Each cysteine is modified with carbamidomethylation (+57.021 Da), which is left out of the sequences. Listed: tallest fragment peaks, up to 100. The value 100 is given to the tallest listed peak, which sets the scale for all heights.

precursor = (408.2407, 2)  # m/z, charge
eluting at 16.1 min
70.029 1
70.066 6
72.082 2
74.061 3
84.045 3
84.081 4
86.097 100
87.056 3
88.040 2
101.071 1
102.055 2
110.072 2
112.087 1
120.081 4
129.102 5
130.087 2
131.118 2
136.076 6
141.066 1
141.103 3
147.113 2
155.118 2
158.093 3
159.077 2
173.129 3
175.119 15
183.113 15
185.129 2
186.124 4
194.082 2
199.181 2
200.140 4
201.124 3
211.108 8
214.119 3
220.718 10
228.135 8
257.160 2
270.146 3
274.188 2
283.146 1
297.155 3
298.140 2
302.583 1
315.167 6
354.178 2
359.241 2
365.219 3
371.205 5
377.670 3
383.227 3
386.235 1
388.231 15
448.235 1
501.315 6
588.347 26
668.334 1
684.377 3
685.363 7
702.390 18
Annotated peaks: 175.119: y1 +R; 274.188: y2 +V; 388.231: y3 +N; 501.315: y4 +I; 588.347: y5 +S; 702.390: y6 +N; 228.135: b2 +LN; 315.167: b3 +S; 158.093: y1-NH3; 257.160: y2-NH3; 371.205: y3-NH3; 684.377: y6-H2O; 685.363: y6-NH3; 211.108: b2-NH3; 297.155: b3-H2O; 298.140: b3-NH3; 200.140: a2; 173.129: internal SI-CO; 183.113: internal SI-H2O; 186.124: internal NV-CO; 201.124: internal SI; 214.119: internal NV; 72.082: imm. V; 86.097: imm. L/I; 87.056: imm. N; 112.087: imm. R-NH3
Candidate sequences:
- LNSINVR (0.99)
Formula: C34H62N12O11
Error: +0.9 ppm
Share of listed intensity explained: 75%
Bond coverage: 6 of 6
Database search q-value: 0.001
Protein match: Parasitophorous vacuolar protein 2 (PF3D7_1226900, Q8I5E9)
Residues: 69-75

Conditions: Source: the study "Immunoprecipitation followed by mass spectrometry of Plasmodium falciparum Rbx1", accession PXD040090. Source organism: Plasmodium falciparum 3D7. The sample: treatment: Myc-Trap immunoprecipitation; extract: anti-Myc immunoprecipitate eluate. The digesting enzyme was trypsin. Data were collected with HCD fragmentation on Q Exactive HF.